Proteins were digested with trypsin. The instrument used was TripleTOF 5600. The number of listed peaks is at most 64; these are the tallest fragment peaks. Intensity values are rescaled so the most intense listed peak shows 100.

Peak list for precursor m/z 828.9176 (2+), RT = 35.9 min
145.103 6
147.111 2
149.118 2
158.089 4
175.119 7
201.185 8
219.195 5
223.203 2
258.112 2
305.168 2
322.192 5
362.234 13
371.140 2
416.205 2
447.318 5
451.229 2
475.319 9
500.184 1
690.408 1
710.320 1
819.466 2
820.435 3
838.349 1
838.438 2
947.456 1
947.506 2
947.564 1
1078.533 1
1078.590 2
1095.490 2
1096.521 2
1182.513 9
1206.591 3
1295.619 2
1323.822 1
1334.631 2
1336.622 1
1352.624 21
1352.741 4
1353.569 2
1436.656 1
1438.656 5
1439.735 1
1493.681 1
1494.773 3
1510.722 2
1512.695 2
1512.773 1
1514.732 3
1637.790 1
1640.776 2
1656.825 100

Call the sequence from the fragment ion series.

Precursor m/z = 828.9176, charge = 2+, neutral mass = 1655.821 Da.

Starting from water plus a proton (19.018), the y series reads from the C-terminus:
y1 175.119: +156.101 = R
y2 322.192: +147.073 = F
y3 451.229: +129.037 = E
y5 710.320: +259.091 = possibly M + Q
y? 1095.490: +385.170 = a stretch of undetermined residues
y? 1182.513: +87.023 = S
Intact peptide (MH+) less the final y ion: 474.31 = possibly A + V, or G + L/I, after taking off the terminal +304.21

For the b series, read from the N-terminus and start from a proton (1.007):
b1 362.234: +361.227 = G with the terminal +304.21
b2 475.319: +113.085 = L/I
b4 690.408: +215.089 = possibly N + T, or Q + S
b5 819.466: +129.058 = E
b6 947.506: +128.040 = Q
b7 1078.533: +131.027 = M
b8 1206.591: +128.058 = Q
The last b ion falls 432.23 short of MH+ minus water, which corresponds to a stretch of undetermined residues

Joining the ladders at b 690.408 and y 1095.490: 128.06 = Q

Answer: the peptide is (itraq8)-GISQEQMQEFR, with calculated mass 1655.824 Da. These steps cannot tell L from I.

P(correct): 0.99
Fragment assignments:
m/z 175.12: y1+
m/z 322.19: y2+
m/z 362.23: b1+
m/z 447.32: a2+
m/z 451.23: y3+
m/z 475.32: b2+
m/z 690.41: b4+
m/z 710.32: y5+
m/z 819.47: b5+
m/z 947.51: b6+
m/z 1078.53: b7+
m/z 1095.49: y8+
m/z 1182.51: y9+
m/z 1206.59: b8+
m/z 1295.62: y10+
m/z 1656.83: prec+